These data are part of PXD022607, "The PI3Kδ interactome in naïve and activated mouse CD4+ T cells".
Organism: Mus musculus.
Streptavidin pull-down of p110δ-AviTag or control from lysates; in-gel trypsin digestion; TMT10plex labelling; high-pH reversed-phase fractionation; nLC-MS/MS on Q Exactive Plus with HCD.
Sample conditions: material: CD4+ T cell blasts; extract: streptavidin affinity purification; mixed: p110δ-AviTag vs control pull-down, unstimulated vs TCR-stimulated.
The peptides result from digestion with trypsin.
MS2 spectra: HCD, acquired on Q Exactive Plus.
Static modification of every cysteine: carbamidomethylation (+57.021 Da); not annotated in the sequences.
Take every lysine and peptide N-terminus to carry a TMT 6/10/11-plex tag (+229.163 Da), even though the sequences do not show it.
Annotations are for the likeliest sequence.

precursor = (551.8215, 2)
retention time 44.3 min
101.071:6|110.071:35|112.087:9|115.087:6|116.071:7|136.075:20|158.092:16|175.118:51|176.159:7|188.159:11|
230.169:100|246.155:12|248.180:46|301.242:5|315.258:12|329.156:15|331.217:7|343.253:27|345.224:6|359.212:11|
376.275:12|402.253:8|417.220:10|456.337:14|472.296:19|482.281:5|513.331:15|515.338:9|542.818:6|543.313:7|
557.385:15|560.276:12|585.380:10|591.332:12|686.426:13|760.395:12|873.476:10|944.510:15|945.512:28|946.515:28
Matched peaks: y1 +R at 175.118; y3 +NQ at 417.220; y6 +LTE at 760.395; b1 +L at 343.253; b2 +L at 456.337; b3 +T at 557.385; b4 +E at 686.426; y1-NH3 at 158.092; a1 at 315.258; parent-H2O^2 at 542.818; parent-NH3^2 at 543.313; immonium Q at 101.071; immonium R-NH3 at 112.087; whole tag at 230.169
Best match: LLTENQR - highly likely, 95%
Calculated monoisotopic mass: 1101.6345 Da; Precursor error: -5.5 ppm; Bonds covered: 5 of 6; From protein: Probable helicase senataxin (Setx, A2AKX3); Protein's organism: Mus musculus; Precursor neutral mass: 1101.628 Da; Order not fixed by the main ion series: N5-Q6